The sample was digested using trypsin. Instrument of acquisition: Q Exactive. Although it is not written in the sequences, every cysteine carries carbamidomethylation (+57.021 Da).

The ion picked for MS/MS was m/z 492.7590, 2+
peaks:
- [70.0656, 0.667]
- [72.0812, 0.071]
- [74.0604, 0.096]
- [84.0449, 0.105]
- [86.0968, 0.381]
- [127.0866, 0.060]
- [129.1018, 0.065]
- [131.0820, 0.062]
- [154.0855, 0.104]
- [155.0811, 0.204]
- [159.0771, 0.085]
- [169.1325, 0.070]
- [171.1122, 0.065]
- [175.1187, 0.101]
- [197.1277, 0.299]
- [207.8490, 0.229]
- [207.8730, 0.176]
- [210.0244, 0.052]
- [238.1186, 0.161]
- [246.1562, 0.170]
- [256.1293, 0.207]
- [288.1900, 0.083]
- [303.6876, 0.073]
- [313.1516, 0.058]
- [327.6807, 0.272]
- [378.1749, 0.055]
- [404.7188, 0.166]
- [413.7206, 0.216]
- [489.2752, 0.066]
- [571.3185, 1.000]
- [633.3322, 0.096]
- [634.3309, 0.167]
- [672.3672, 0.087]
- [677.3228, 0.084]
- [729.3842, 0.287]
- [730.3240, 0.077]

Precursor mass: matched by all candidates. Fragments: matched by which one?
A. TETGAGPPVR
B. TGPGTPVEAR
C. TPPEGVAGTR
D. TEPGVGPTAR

Answer: B (TGPGTPVEAR). Count of matched b and y ions: 1 for A, 9 for B, 1 for C and 2 for D.

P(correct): 99%
Interpreted peaks:
immonium P 70.0656
immonium V 72.0812
a1 74.0604
immonium E-H2O 84.0449
internal GP-CO 127.0866
a2 131.0820
internal GP 155.0811
b2 159.0771
internal PV-CO 169.1325
y1 175.1187
internal PV 197.1277
b3-H2O 238.1186
y2 246.1562
b3 256.1293
b4 313.1516
y6-H2O(2+) 327.6807
y8-H2O(2+) 404.7188
y8(2+) 413.7206
y5 571.3185
y6 672.3672
y7 729.3842